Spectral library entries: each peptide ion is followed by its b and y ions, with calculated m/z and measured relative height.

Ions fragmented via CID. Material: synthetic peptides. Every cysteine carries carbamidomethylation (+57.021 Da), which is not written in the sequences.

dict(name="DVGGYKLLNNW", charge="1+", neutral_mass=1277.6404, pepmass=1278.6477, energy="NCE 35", mzs=[846.472, 733.388, 1163.621, 1074.558, 960.515, 1064.552, 787.446, 492.209, 620.304, 1007.531, 950.509, 659.351], intensities=[999, 949, 829, 639, 529, 519, 380, 260, 220, 150, 100, 50], ion=["b8", "b7", "y10", "b10", "b9", "y9", "y6", "b5", "b6", "y8", "y7", "y5"])

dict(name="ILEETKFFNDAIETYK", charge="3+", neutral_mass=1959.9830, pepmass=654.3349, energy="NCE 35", mzs=[867.915, 924.457, 803.393, 738.872, 227.175, 540.266, 688.348, 724.388, 619.309, 839.415, 953.457, 356.218, 411.224, 861.472], intensities=[999, 130, 120, 70, 50, 30, 30, 30, 20, 20, 20, 10, 10, 10], ion=["y14++", "y15++", "y13++", "y12++", "b2", "y4", "y11++", "y6", "b10++", "y7", "y8", "b3", "y3", "b7"])

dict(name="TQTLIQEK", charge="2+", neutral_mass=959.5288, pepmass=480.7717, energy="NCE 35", mzs=[731.430, 230.114, 630.382, 517.298, 404.214, 331.161, 430.248, 444.245, 557.329, 276.155, 814.430], intensities=[999, 415, 189, 151, 94, 75, 38, 38, 38, 19, 19], ion=["y6", "b2", "y5", "y4", "y3", "b3", "y7++", "b4", "b5", "y2", "b7"])

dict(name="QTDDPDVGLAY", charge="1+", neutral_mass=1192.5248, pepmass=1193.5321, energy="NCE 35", mzs=[1012.458, 941.421, 734.372, 771.316, 637.319, 828.337, 522.292, 672.247, 849.399, 460.167, 964.426], intensities=[999, 659, 519, 430, 170, 100, 50, 50, 50, 20, 10], ion=["b10", "b9", "y7", "b7", "y6", "b8", "y5", "b6", "y8", "b4", "y9"])

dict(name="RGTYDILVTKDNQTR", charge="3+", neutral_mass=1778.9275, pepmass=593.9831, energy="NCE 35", mzs=[633.295, 862.438, 819.436, 706.352, 518.268, 761.390, 918.504, 631.841, 431.723, 961.506, 803.415, 481.257, 1019.552, 381.199, 812.420, 510.280, 537.799, 410.222, 574.327, 478.241, 175.119, 733.386, 783.910, 404.225, 459.756, 688.862, 276.167, 353.680, 1074.590, 651.854, 752.891, 297.138], intensities=[999, 859, 749, 619, 559, 490, 480, 330, 290, 270, 250, 240, 190, 180, 150, 140, 120, 100, 100, 60, 50, 50, 50, 40, 40, 40, 30, 30, 30, 20, 20, 10], ion=["y5", "y7", "b7", "b6", "y4", "y6", "b8", "b11++", "y7++", "y8", "b14++", "y8++", "b9", "y6++", "y14++", "b9++", "y9++", "b7++", "b10++", "b4", "y1", "y12++", "y13++", "y3", "b8++", "b12++", "y2", "b6++", "y9", "y11++", "b13++", "b5++"])

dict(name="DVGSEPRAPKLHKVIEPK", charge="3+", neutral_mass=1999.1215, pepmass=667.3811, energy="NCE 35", mzs=[878.989, 893.520, 756.972, 821.494, 244.166, 644.344, 708.391, 585.251, 713.456, 757.926, 865.010, 814.468, 425.761, 850.515, 1037.537, 482.303, 575.814, 630.395, 812.390, 927.515, 486.292, 1150.621, 215.103, 488.199, 594.877, 963.599], intensities=[999, 410, 150, 130, 110, 90, 80, 70, 60, 60, 60, 50, 40, 40, 40, 30, 30, 30, 30, 30, 20, 20, 10, 10, 10, 10], ion=["b16++", "y16++", "y13++", "y14++", "y2", "b12++", "b13++", "b6", "y6", "b14++", "y15++", "b15++", "y7++", "y7", "b10", "y8++", "b11++", "y11++", "b8", "b17++", "y4", "b11", "b2", "b5", "y10++", "y8"])

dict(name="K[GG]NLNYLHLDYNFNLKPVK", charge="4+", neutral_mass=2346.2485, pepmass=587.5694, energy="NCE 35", mzs=[744.404, 664.363, 496.605, 675.874, 734.388, 751.873, 343.234, 619.332, 499.264, 702.377, 882.478, 939.499, 694.852, 825.407, 698.456, 471.329, 626.668, 555.806, 613.320, 747.378, 561.819, 860.462, 800.946, 550.607, 470.272, 357.188, 423.266, 845.524, 534.300, 1053.062, 292.710, 480.287, 701.365, 349.732, 409.216, 233.490, 246.181, 282.513, 374.193, 374.882, 413.224, 463.570, 669.015, 959.567, 996.041, 997.521, 1003.018, 1237.658, 430.735, 501.584, 1110.605, 1122.631], intensities=[999, 919, 589, 519, 470, 460, 380, 340, 330, 330, 290, 290, 270, 260, 250, 240, 240, 210, 180, 170, 160, 160, 110, 100, 90, 80, 80, 80, 70, 50, 40, 40, 40, 30, 30, 20, 20, 20, 20, 20, 20, 20, 20, 20, 20, 20, 20, 20, 10, 10, 10, 10], ion=["y12++", "y16+++", "y12+++", "y11++", "b17+++", "b11++", "y3", "y10++", "b7++", "y17+++", "y14++", "y15++", "b10++", "b12++", "y6", "y4", "y15+++", "b8++", "b9++", "b5", "y9++", "b6", "y13++", "b12+++", "b3", "b2", "y7++", "y7", "y13+++", "y17++", "y5++", "y8++", "b16+++", "y6++", "b9+++", "y6+++", "y2", "y7+++", "b5++", "y9+++", "y10+++", "b10+++", "b15+++", "y8", "y16++", "b7", "b15++", "y10", "b6++", "b11+++", "b8", "y9"])

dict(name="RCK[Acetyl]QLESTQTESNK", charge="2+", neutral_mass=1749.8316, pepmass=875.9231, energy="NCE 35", mzs=[857.430, 1403.658, 1173.568, 1045.510, 894.416, 728.387, 1274.616, 944.462, 615.303, 578.278, 1490.690, 348.188, 1023.459, 807.384, 1604.733, 477.230, 1136.543, 706.337, 487.245, 587.288, 261.156, 637.812, 702.333, 802.870, 1264.602, 745.849, 1434.707, 1594.738, 317.139, 472.735, 512.233], intensities=[999, 549, 470, 290, 270, 250, 190, 170, 160, 150, 150, 130, 110, 100, 100, 90, 70, 50, 40, 40, 30, 30, 30, 30, 30, 20, 20, 20, 10, 10, 10], ion=["b6", "b11", "b9", "b8", "y8", "b5", "b10", "b7", "b4", "y5", "b12", "y3", "y9", "y7", "b13", "y4", "y10", "y6", "b3", "b9++", "y2", "b10++", "b11++", "b13++", "y11", "b12++", "y12", "y13", "b2", "b7++", "y9++"])

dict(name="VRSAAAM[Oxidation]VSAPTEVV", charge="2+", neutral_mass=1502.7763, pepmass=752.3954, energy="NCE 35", mzs=[693.856, 960.493, 644.322, 544.298, 802.424, 615.335, 703.356, 889.456, 702.367, 1287.636, 556.320, 1158.594, 485.283, 801.435, 948.471, 1019.508, 414.246, 529.277, 1248.614, 346.197, 579.800, 1090.545], intensities=[999, 909, 579, 539, 220, 160, 140, 140, 110, 70, 50, 50, 40, 40, 40, 30, 20, 20, 20, 10, 10, 10], ion=["b14++", "b10", "b13++", "y5", "b8", "y6", "b7", "b9", "y7", "b13", "b6", "b12", "b5", "y8", "y9", "y10", "b4", "b11++", "y13", "y3", "b12++", "y11"])

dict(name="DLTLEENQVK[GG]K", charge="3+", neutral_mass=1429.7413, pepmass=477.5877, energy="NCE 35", mzs=[601.822, 551.299, 229.118, 488.319, 494.757, 389.251, 616.378, 330.166, 430.235, 658.364, 365.714, 443.250, 147.113, 244.663, 308.692, 572.293], intensities=[999, 290, 130, 110, 100, 90, 70, 50, 40, 40, 20, 20, 10, 10, 10, 10], ion=["y9++", "y8++", "b2", "y3", "y7++", "y2", "y4", "b3", "y6++", "y10++", "y5++", "b4", "y1", "y3++", "y4++", "b5"])